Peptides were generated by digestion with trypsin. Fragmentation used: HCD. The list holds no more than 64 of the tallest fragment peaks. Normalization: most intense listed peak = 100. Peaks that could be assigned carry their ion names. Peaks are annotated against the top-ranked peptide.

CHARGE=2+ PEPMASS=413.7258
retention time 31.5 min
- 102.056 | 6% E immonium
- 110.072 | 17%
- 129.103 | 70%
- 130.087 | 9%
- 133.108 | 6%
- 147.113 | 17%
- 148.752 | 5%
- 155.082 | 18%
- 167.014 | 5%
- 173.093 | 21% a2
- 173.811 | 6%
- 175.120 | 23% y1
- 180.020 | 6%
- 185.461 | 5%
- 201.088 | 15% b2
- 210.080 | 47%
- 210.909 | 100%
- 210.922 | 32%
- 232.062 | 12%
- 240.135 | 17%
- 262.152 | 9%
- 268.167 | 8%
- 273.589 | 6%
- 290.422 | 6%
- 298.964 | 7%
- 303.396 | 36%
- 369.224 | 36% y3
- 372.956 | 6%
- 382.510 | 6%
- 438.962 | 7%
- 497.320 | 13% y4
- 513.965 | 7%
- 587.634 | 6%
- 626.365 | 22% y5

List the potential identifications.
AEEKPPR
Confidence in the match: 95%